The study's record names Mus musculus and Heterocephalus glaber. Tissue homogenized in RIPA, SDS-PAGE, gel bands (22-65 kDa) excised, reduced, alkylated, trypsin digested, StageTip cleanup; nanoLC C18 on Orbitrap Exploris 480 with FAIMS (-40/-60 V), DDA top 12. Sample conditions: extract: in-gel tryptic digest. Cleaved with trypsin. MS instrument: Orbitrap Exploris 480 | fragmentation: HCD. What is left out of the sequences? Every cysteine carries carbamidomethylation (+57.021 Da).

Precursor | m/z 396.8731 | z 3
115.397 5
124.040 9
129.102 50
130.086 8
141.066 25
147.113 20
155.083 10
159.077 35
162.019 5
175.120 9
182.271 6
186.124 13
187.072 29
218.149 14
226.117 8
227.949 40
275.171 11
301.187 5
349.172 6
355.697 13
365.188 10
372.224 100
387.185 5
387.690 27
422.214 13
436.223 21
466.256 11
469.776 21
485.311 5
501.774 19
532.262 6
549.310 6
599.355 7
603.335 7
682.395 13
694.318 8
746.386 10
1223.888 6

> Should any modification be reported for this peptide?
Yep: oxidation on M6.

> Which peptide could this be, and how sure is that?
GEAGKM(ox)QVPGAK 99%

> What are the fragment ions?
y1 147.113, y2 218.149, y3 275.171, y4 372.224, y6 599.355, y7 746.386, y9 2+ 466.256, y10 2+ 501.774, b2 187.072, y1-H2O 129.102, y1-NH3 130.086, y7-NH3 2+ 365.188, y10-CH4SO 2+ 469.776, a2 159.077, PG internal 155.083, GK internal 186.124, PGA internal 226.117

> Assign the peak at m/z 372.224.
The signal at m/z 372.224 corresponds to y4, namely the last 4 residues (PGAK), charge 1+.

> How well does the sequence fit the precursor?
m/z (calc) = 396.8729; error = +0.5 ppm.

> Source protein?
Sterol carrier protein 2 (SCP2, A0A0P6K6W4, Heterocephalus glaber), residues 374 to 385; it is shared, with other genes numbering 1.

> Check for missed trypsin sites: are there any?
The count is 1, after K5.